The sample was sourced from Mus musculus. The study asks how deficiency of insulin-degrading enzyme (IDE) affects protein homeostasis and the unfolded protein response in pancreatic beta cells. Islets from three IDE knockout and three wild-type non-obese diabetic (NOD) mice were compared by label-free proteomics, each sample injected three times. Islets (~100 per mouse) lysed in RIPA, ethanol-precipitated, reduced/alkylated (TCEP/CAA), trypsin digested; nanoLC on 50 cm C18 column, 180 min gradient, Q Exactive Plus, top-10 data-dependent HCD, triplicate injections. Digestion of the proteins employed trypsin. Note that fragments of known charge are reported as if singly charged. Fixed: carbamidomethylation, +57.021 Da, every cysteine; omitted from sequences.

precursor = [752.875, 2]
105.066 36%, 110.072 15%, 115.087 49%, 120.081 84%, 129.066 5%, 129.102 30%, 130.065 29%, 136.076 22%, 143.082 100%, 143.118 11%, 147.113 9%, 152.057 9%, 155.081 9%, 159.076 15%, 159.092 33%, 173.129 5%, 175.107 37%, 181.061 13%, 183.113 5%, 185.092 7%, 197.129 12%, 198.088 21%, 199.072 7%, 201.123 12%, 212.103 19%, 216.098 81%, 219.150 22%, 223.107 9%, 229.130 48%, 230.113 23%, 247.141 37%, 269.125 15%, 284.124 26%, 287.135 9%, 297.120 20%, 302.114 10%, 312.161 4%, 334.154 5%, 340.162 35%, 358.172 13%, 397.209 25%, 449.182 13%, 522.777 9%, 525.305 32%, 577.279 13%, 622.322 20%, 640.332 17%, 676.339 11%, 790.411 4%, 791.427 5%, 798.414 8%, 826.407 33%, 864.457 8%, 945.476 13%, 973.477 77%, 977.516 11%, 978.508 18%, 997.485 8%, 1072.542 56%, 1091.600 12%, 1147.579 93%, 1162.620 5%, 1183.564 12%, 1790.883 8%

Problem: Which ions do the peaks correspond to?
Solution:
- 175.107: y2
- 864.457: y7
- 1147.579: y10
- 143.082: b2
- 230.113: b3
- 358.172: b4
- 997.485: b10
- 1183.564: b11
- 212.103: b3-H2O
- 340.162: b4-H2O
- 115.087: a2
- 269.125: ASQ-H2O internal
- 284.124: PGE internal
- 287.135: ASQ internal
- 397.209: PGEL internal
- 449.182: DWF internal
- 525.305: PGELK internal
- 577.279: KDWF internal
- 640.332: PGELKD internal
- 120.081: F immonium
- 159.092: W immonium

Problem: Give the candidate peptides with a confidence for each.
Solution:
* AASQPGELKDWFVG | high, 99%

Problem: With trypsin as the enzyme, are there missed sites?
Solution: 1 missed: after K9.